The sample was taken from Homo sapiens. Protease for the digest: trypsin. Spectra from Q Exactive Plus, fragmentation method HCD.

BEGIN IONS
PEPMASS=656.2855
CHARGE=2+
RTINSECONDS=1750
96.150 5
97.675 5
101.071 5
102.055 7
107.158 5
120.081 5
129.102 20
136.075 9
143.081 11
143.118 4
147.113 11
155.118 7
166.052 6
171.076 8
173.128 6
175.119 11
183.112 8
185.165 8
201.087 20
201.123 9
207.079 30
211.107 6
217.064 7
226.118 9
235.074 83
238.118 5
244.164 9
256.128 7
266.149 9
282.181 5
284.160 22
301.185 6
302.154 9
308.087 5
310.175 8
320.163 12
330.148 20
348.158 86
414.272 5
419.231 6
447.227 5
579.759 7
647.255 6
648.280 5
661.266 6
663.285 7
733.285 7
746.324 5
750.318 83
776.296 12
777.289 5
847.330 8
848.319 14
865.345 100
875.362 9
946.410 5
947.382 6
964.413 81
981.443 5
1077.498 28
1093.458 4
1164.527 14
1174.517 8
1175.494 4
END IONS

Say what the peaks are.
y5+ (663.285), y6+ +S (750.318), y7+ +N[Deamidated] (865.345), y8+ +V (964.413), y9+ +L (1077.498), y10+ +S (1164.527), b2+ +M[Oxidation]S (235.074), b3+ +L (348.158), b4+ +V (447.227), y2-H2O+ (201.087), y6-NH3+ (733.285), y7-H2O+ (847.330), y7-NH3+ (848.319), y8-H2O+ (946.410), y8-NH3+ (947.382), b2-CH4SO+ (171.076), b2-H2O+ (217.064), b3-CH4SO+ (284.160), b3-H2O+ (330.148), a2+ (207.079), a3+ (320.163), a4+ (419.231), int. SL-CO (173.128), int. SL-H2O (183.112), int. SL (201.123), imm(Q) (101.071), imm(E) (102.055)

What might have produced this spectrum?
M[Oxidation]SLVN[Deamidated]SRC[Carbamidomethyl]QEA
Estimated confidence: firm